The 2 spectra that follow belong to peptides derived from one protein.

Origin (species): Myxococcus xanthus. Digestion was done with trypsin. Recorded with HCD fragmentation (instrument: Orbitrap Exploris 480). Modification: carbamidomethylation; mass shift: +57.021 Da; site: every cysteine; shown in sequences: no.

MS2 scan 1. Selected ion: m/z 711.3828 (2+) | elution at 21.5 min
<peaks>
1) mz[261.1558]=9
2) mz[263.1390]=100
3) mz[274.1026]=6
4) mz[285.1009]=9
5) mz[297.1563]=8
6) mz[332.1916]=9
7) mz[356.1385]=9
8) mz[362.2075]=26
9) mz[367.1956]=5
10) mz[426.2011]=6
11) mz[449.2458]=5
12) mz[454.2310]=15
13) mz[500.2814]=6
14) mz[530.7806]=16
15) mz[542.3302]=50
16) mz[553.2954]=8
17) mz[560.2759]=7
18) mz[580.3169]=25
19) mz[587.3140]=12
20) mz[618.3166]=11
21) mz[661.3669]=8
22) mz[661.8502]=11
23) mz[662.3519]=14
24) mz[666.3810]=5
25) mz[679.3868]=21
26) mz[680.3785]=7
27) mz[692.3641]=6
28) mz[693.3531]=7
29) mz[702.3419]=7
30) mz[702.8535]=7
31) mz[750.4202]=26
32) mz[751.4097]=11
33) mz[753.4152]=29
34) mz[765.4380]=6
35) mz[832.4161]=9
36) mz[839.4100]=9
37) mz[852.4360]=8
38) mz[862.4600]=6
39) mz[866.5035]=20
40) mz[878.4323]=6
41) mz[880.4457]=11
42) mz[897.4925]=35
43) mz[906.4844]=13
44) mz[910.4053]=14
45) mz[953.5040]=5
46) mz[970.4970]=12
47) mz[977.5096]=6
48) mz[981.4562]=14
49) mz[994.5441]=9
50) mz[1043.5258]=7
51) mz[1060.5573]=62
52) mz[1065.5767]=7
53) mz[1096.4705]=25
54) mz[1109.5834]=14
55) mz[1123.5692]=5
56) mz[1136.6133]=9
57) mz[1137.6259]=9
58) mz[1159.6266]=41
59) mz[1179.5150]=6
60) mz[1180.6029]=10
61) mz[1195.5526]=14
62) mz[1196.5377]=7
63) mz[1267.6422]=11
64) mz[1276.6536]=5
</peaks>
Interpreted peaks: 261.1558 = y2 +NK | 332.1916 = y3 +A | 542.3302 = y5 +PI | 679.3868 = y6 +H | 750.4202 = y7 +A | 897.4925 = y8 +F | 449.2458 = y8(2+) | 1060.5573 = y9 +Y | 530.7806 = y9(2+) | 1159.6266 = y10 +V | 580.3169 = y10(2+) | 661.8502 = y11(2+) +Y | 263.1390 = b2 +VY | 362.2075 = b3 +V | 1043.5258 = y9-17 | 426.2011 = internal-YVY | 662.3519 = y11(2+) isotope
Putative peptide: VYVYFAHPIANK (confident, 99%)
Apparently also in the isolation window: GVSADQISIVSYGK (2+, m/z 712.38): 367.1956 = y3 | 454.2310 = y4 | 553.2954 = y5 | 666.3810 = y6 | 753.4152 = y7 | 866.5035 = y8 | 1109.5834 = y10

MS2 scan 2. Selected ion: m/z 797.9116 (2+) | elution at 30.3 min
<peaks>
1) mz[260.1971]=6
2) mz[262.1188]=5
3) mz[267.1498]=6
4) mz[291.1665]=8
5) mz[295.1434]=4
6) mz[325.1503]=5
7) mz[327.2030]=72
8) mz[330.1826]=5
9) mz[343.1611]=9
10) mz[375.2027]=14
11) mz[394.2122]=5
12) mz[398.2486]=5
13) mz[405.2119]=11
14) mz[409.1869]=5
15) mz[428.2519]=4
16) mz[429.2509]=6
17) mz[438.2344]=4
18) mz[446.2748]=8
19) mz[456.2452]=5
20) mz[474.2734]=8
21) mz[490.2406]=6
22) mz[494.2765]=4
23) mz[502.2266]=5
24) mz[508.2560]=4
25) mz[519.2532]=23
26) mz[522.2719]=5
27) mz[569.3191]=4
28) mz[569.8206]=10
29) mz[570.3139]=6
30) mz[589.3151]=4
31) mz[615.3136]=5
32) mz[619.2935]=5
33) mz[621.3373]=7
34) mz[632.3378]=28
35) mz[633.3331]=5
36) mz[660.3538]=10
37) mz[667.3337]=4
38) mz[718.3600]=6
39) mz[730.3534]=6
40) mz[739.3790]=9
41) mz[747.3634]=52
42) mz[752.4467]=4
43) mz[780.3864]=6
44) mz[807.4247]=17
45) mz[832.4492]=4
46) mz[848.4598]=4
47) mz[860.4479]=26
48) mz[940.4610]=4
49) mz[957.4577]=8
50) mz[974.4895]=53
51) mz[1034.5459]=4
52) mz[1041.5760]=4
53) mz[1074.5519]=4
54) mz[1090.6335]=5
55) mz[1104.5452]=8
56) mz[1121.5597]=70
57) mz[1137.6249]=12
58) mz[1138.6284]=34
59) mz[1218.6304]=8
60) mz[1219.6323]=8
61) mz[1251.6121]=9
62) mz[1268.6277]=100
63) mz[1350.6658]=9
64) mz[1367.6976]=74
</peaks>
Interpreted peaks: 291.1665 = y3 +SGK | 405.2119 = y4 +N | 519.2532 = y5 +N | 632.3378 = y6 +L | 747.3634 = y7 +D | 860.4479 = y8 +I | 974.4895 = y9 +N | 1121.5597 = y10 +F | 1268.6277 = y11 +F | 1367.6976 = y12 +V | 327.2030 = b3 +VQV | 474.2734 = b4 +F | 621.3373 = b5 +F | 848.4598 = b7 +NI | 502.2266 = y5-17 | 615.3136 = y6-17 | 957.4577 = y9-17 | 1251.6121 = y11-17 | 1350.6658 = y12-17 | 739.3790 = y13-18(2+) | 718.3600 = b6-17 | 446.2748 = a4 | 262.1188 = internal-FN | 267.1498 = internal-FF-28 | 295.1434 = internal-FF | 343.1611 = internal-NID | 375.2027 = internal-QVF | 394.2122 = internal-VFF | 409.1869 = internal-FFN | 456.2452 = internal-NIDL | 508.2560 = internal-VFFN | 522.2719 = internal-QVFF
Putative peptide: VQVFFNIDLNNSGK (confident, 99%)

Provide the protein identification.
Lipoprotein (MXAN_0522, Q1DEY2).

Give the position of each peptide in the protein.
VYVYFAHPIANK (411-422), VQVFFNIDLNNSGK (429-442).

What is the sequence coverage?
In residues: 26 of 548, or 5%.